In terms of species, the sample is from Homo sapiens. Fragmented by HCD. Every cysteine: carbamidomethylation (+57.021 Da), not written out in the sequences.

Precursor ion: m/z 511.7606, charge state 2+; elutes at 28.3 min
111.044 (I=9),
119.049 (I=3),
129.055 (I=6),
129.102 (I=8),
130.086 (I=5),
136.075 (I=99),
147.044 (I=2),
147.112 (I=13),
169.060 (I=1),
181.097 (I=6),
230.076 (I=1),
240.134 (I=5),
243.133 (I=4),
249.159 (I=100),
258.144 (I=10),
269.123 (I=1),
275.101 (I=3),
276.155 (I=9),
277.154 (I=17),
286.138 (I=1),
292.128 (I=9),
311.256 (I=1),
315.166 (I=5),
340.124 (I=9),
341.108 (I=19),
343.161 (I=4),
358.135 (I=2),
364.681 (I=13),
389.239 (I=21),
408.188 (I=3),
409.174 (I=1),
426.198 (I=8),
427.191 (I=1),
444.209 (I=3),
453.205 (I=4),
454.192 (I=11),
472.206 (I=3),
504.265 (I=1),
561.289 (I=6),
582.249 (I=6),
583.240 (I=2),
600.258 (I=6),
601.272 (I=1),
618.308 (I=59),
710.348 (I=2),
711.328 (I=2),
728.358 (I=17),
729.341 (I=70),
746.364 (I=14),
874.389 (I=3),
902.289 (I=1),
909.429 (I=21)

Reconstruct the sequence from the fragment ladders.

The neutral mass calculated from the precursor m/z 511.7606 and charge 2+ is 1021.507 Da.

Stepping through the y ions from the C-terminus, beginning from water plus a proton (19.018):
y1 147.112: +128.094 = K
y2 276.155: +129.043 = E
y3 389.239: +113.084 = L/I
y4 504.265: +115.026 = D
y5 561.289: +57.024 = G
y6 618.308: +57.019 = G
y7 746.364: +128.056 = Q
y8 909.429: +163.065 = Y
What remains between the final y ion and the whole peptide (MH+)? 113.08 = L/I

The peptide matched here is IYQGGDLEK; its mass is calculated as 1021.508 Da. The steps do not tell L from I, so the letters chosen there are not shown by the ladders.

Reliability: 0.99
Identified fragments:
129.102 y1-H2O
130.086 y1-NH3
136.075 imm(Y)
147.112 y1
230.076 GGD internal
243.133 LE internal
249.159 a2
258.144 y2-H2O
276.155 y2
277.154 b2
286.138 GDL internal
292.128 YQ internal
343.161 GGDL internal
358.135 QGGD internal
364.681 y7-H2O++
389.239 y3
504.265 y4
561.289 y5
618.308 y6
728.358 y7-H2O
729.341 y7-NH3
746.364 y7
909.429 y8